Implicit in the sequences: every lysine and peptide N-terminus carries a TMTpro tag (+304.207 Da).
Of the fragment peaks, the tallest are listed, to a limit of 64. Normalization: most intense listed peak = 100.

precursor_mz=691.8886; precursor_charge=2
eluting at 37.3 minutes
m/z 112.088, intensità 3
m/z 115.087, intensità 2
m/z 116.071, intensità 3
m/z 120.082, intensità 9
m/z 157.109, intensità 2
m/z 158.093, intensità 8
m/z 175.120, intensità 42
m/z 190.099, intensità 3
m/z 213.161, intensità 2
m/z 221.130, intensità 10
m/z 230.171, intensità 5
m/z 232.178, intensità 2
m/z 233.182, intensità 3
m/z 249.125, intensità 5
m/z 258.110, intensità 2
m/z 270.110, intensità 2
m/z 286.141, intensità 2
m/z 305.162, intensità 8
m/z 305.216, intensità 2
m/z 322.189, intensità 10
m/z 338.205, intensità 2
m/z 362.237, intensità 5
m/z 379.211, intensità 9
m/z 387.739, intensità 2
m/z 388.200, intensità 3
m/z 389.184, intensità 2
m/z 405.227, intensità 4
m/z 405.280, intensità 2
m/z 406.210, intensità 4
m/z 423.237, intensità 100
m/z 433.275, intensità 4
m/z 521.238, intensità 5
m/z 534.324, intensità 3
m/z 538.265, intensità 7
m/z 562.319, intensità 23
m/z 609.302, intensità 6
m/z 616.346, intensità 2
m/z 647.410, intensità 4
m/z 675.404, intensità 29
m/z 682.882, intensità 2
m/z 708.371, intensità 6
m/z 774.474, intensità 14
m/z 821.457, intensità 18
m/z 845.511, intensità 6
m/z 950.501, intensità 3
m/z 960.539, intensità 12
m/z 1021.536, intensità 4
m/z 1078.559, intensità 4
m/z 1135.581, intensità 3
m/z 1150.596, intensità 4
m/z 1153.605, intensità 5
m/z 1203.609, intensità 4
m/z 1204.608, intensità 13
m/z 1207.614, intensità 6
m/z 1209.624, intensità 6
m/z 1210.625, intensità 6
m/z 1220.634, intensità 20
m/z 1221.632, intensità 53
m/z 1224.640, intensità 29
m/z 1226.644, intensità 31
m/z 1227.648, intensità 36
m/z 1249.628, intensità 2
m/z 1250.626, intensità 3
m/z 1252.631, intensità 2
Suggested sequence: GAEIVADTFR (99%)
PTMs: only the fixed ones | Chemical formula: C55[13C]7H100N14[15N]2O19 | Mass error: +7.2 ppm | Backbone bonds with an ion: 9 of 9 | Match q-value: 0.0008 | From protein: Putative hydrolase DDAH2 (Ddah2, Q99LD8) | Residues: 148-157 | Protein's organism: Mus musculus | Measured neutral mass: 1381.763 Da
Peaks accounted for:
112.088,Imm-R-17
120.082,Imm-F
157.109,y1-18
158.093,y1-17
175.120,y1
213.161,int(IV)
221.130,int(TF-28)
249.125,int(TF)
286.141,int(VAD)
305.162,y2-17
305.216,tag ion
322.189,y2
362.237,b1
405.227,y3-18
405.280,a2
406.210,y3-17
423.237,y3
433.275,b2
521.238,y4-17
534.324,a3
538.265,y4
562.319,b3
609.302,y5
647.410,a4
675.404,b4
682.882,p-18^2+
708.371,y6
774.474,b5
821.457,y7
845.511,b6
950.501,y8
960.539,b7
1021.536,y9

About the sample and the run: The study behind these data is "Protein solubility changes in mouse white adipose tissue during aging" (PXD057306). The specimen is from Mus musculus. Sample conditions: run type: fraction series; material: white adipose tissue; fraction: basic pH reverse phase fraction 26. Proteins were proteolysed with trypsin. Spectra were recorded on Q Exactive HF using HCD fragmentation.